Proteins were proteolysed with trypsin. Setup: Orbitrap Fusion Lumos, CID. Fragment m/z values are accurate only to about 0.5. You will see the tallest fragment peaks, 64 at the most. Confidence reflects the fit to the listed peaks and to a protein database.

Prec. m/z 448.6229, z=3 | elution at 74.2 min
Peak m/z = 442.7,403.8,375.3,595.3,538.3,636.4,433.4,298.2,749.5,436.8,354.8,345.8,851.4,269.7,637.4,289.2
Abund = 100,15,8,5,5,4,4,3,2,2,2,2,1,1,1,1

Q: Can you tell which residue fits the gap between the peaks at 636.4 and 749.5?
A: It works out to 113.1, which fits leucine or isoleucine (L/I) (residue mass 113.1).

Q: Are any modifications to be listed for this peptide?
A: Yes, specifically a TMTpro tag on the N-terminus and a TMTpro tag on K7.

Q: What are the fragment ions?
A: 538.3 [y2 +SK(+304.21)]; 595.3 [y3 +G]; 298.2 [y3²⁺]; 636.4 [b3 +(+304.21)-FLA]; 749.5 [b4 +L]; 375.3 [b4²⁺]; 403.8 [b5²⁺ +G]; 433.4 [y1-H2O]; 442.7 [precursor-H2O³⁺]; 637.4 [b3+i]

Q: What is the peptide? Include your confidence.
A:
- (+304.21)-FLALGSK(+304.21) - confident, 98%